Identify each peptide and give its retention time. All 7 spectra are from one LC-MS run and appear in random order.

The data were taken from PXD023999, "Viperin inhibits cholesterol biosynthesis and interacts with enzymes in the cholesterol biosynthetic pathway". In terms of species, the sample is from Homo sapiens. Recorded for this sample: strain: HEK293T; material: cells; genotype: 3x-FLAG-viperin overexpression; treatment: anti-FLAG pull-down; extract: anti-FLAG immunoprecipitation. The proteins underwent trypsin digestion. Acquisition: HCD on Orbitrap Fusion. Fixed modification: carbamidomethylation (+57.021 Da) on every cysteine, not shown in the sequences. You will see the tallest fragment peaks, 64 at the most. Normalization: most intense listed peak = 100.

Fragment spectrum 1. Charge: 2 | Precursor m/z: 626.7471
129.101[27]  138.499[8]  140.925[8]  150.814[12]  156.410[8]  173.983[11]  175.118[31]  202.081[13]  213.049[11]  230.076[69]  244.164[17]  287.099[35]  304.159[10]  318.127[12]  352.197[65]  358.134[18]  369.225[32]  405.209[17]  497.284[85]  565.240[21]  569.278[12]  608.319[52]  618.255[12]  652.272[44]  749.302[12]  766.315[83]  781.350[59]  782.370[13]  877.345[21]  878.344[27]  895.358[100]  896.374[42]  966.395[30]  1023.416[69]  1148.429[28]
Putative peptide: NDGAENSCTER (confidence 99%)
Marked peaks: 895.358 [y7], 766.315 [y6], 230.076 [b2], 1023.416 [y9], 652.272 [y5], 287.099 [b3], 175.118 [y1], 966.395 [y8], 877.345 [y7-H2O], 565.240 [y4], 358.134 [b4], 405.209 [y3], 202.081 [a2], 318.127 [y5-NH3 2+], 213.049 [b2-NH3], 304.159 [y2]
RT: 25.6 min

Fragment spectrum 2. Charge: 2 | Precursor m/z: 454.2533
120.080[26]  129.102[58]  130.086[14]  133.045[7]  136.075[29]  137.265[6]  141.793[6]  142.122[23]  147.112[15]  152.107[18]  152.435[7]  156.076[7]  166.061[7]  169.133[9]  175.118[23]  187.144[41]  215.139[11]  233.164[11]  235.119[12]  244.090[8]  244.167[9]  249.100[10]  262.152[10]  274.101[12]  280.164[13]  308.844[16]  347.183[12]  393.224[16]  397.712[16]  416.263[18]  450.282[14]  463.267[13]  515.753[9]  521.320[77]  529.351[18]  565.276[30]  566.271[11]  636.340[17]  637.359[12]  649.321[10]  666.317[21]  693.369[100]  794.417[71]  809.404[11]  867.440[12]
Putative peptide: LTGDAFRK (confidence 99%)
Marked peaks: 693.369 [y6], 521.320 [y4], 794.417 [y7], 129.102 [y1-H2O], 187.144 [a2], 120.080 [imm(F)], 636.340 [y5], 397.712 [y7 2+], 147.112 [y1], 450.282 [y3], 130.086 [y1-NH3], 274.101 [TGD internal], 215.139 [b2], 244.167 [a3]
RT: 39.5 min

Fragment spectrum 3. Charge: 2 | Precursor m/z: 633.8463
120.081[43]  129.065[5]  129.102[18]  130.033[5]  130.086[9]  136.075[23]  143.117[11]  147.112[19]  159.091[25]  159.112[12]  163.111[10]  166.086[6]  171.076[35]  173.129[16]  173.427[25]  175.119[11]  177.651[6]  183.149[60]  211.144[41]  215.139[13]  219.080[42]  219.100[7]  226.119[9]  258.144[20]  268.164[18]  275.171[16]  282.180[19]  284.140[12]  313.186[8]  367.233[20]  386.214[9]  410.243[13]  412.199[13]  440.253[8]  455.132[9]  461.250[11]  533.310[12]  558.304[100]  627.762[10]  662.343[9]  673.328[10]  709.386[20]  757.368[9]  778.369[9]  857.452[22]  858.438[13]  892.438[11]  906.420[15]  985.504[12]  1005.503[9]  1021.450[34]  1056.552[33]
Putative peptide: PLAQLADPWQK (confidence 99%)
Marked peaks: 558.304 [y4], 183.149 [a2], 211.144 [b2], 1056.552 [y9], 159.091 [imm(W)], 857.452 [y7], 709.386 [b7], 258.144 [y2-NH3], 282.180 [b3], 147.112 [y1], 129.102 [y1-H2O], 275.171 [y2], 412.199 [PWQ internal], 410.243 [b4], 284.140 [PW internal], 985.504 [y8], 461.250 [y3], 673.328 [y5], 130.086 [y1-NH3], 313.186 [LAQ internal]
RT: 100.3 min

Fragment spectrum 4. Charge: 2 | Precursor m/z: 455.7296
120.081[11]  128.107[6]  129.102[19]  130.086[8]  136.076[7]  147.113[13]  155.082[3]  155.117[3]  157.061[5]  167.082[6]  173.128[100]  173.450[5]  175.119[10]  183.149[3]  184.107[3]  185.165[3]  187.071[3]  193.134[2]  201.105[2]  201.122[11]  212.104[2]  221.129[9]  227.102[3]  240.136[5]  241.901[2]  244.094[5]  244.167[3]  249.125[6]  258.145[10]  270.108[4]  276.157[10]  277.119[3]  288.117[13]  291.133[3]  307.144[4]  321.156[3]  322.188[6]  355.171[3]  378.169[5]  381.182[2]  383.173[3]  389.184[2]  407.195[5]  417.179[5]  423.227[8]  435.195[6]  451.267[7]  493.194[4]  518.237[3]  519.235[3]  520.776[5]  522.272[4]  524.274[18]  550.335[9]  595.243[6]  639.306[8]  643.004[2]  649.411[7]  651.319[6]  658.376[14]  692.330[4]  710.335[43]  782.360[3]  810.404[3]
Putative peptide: TVADTFEK (confidence 99%)
Marked peaks: 173.128 [a2], 710.335 [y6], 129.102 [y1-H2O], 524.274 [y4], 147.113 [y1], 201.122 [b2], 120.081 [imm(F)], 276.157 [y2], 258.145 [y2-H2O], 221.129 [TF-CO internal], 130.086 [y1-NH3], 423.227 [y3], 639.306 [y5], 249.125 [TF internal], 378.169 [TFE internal], 692.330 [y6-H2O], 493.194 [DTFE internal], 277.119 [FE internal], 244.167 [a3], 187.071 [AD internal]
RT: 53.1 min

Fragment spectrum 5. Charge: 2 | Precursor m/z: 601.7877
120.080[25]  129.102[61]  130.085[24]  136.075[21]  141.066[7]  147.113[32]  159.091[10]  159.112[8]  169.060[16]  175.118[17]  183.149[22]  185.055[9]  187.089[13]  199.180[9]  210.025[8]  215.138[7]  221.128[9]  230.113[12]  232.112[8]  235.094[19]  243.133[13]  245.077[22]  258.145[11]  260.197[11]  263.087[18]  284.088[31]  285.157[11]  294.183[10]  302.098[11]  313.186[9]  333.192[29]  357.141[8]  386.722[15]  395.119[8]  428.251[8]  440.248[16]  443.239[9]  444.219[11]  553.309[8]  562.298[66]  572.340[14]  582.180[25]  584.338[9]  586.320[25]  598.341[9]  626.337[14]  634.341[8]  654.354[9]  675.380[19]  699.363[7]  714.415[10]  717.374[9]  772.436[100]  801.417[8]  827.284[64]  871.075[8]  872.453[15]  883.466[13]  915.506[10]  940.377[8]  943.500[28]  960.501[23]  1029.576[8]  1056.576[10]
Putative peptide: EGDEPITQWK (confidence 99%)
Marked peaks: 772.436 [y6], 562.298 [y4], 129.102 [y1-H2O], 147.113 [y1], 284.088 [b3-H2O], 333.192 [y2], 130.085 [y1-NH3], 675.380 [y5], 440.248 [PITQ internal], 169.060 [b2-H2O], 386.722 [y6 2+], 883.466 [y7-H2O], 444.219 [y3-NH3], 302.098 [b3], 159.091 [imm(W)], 443.239 [y3-H2O]
RT: 73.2 min

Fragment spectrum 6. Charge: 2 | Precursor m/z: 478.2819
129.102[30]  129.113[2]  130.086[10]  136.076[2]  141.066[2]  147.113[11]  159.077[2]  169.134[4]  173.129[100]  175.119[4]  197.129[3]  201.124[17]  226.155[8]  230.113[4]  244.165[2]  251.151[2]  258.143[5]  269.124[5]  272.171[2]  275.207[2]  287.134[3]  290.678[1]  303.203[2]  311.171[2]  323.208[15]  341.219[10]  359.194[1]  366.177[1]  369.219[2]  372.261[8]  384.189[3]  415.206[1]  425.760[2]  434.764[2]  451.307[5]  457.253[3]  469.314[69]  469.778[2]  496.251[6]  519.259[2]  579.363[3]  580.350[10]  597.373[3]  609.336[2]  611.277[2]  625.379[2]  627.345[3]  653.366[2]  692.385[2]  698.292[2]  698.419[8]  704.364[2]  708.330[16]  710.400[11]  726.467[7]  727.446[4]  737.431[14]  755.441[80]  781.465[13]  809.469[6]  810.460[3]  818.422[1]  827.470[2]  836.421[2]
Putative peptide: SLGTQPPKK (confidence 99%)
Marked peaks: 173.129 [a2], 755.441 [y7], 469.314 [y4], 129.102 [y1-H2O], 201.124 [b2], 323.208 [PPK internal], 737.431 [y7-H2O], 147.113 [y1], 130.086 [y1-NH3], 580.350 [y5-NH3], 698.419 [y6], 372.261 [y3], 226.155 [PK internal], 451.307 [y4-H2O], 269.124 [GTQ-H2O internal], 258.143 [b3], 230.113 [TQ internal], 597.373 [y5], 384.189 [GTQP internal], 287.134 [GTQ internal], 425.760 [y8-H2O 2+], 275.207 [y2], 434.764 [y8 2+], 159.077 [GT internal], 141.066 [GT-H2O internal], 369.219 [y7-H2O 2+], 290.678 [y5-NH3 2+], 359.194 [b4]
RT: 29.8 min

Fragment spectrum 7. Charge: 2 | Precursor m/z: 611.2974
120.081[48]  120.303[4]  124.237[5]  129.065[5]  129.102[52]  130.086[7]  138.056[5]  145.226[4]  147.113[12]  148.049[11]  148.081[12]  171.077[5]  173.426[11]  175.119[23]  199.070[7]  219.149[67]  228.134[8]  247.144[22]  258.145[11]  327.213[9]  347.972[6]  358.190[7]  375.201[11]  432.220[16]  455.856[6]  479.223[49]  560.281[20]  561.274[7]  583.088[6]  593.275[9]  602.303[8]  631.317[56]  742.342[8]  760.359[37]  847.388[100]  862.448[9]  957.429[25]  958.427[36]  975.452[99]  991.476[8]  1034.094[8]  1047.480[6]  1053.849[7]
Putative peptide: FVQSEAQQER (confidence 99%)
Marked peaks: 847.388 [y7], 975.452 [y8], 219.149 [a2], 631.317 [y5], 479.223 [y8-H2O 2+], 120.081 [imm(F)], 760.359 [y6], 958.427 [y8-NH3], 957.429 [y8-H2O], 175.119 [y1], 247.144 [b2], 560.281 [y4], 432.220 [y3], 375.201 [b3], 228.134 [VQ internal], 742.342 [y6-H2O], 602.303 [p-H2O 2+], 1047.480 [b9]
RT: 38.1 min